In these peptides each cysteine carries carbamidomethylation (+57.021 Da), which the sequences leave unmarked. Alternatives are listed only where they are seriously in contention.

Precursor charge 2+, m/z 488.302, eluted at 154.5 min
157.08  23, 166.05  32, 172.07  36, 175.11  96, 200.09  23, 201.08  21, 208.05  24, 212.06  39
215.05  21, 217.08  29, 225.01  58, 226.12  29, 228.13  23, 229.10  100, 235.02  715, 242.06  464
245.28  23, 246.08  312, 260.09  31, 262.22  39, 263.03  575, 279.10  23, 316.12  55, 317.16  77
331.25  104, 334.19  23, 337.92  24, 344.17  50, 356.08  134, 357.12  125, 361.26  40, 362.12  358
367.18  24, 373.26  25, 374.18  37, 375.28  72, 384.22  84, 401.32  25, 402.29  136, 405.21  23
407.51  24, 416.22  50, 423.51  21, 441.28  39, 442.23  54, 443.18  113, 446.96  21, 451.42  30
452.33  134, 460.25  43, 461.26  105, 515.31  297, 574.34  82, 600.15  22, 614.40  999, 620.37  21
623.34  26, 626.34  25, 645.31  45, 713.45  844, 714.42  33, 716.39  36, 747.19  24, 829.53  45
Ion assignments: a2 = 235.02, y2 = 260.09, b2 = 263.03, y3 = 331.25, a3 = 334.19, b3-H2O = 344.17, b3 = 362.12, y4-H2O = 384.22, y4 = 402.29, b4-H2O = 443.18, b4 = 461.26, y5 = 515.31, b5 = 574.34, y6 = 614.40, b6 = 645.31, y7 = 713.45, y7 iso1 = 714.42, b7 = 716.39, b8 = 829.53
Match: DFVVLAALK 0.99
Modified residues: none
Share of listed intensity explained: 64%
Bonds covered: 7 of 8
Neutral mass: 974.589 Da

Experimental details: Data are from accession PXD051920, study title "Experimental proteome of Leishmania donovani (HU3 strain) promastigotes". The sample is from Leishmania donovani. Deep proteome profiling of Leishmania donovani HU3 promastigotes used for proteogenomic re-annotation of the genome, including new protein-coding genes, N-terminal extensions and post-translational modifications. A single cultured sample was digested by different procedures (S-Trap or in-gel, trypsin or chymotrypsin) and analysed by LC-MS/MS; there are no experimental groups. Conditions of this sample: strain: HU3; material: promastigote cells; time: mid-logarithmic growth phase; medium: RPMI with 10% fetal bovine serum and hemin. The sample was digested using trypsin. Recorded on LTQ Orbitrap Velos. MS2 resolution: low (0.5 m/z tolerance).